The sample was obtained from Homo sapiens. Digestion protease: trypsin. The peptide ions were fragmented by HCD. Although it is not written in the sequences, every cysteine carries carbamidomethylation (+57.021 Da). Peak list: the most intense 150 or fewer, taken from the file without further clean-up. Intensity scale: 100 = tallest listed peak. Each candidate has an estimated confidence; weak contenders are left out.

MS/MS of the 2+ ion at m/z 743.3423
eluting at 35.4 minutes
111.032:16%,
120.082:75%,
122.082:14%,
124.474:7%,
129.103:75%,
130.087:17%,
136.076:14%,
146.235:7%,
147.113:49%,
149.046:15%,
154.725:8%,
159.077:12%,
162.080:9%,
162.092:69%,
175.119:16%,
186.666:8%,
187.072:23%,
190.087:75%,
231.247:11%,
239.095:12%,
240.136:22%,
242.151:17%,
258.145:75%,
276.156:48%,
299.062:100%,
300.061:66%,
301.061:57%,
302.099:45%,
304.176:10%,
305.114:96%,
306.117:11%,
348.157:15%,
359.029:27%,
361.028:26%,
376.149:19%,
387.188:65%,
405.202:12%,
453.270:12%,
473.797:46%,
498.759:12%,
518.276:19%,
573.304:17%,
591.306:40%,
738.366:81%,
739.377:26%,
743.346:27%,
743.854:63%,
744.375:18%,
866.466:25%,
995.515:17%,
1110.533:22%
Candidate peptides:
* (ac)-FDADEKGYIEEK (99%)
Mods: acetylation on the N-terminus
Theoretical neutral mass: 1484.6671 Da
Mass error: +2.0 ppm
Measured neutral mass: 1484.670 Da
Residues the ladder does not order: G7-Y8
Fragment assignments:
ion	m/z
imm. F	120.082
y1-H2O	129.103
y1-NH3	130.087
imm. Y	136.076
y1	147.113
int. DA-CO	159.077
a1	162.092
int. DA	187.072
b1	190.087
y2-H2O	258.145
y2	276.156
int. DAD	302.099
b2	305.114
b2 M+1	306.117
a3	348.157
b3	376.149
y3-H2O	387.188
y3	405.202
y4	518.276
y6	738.366
prec(2+)	743.346
y7	866.466
y8	995.515
y9	1110.533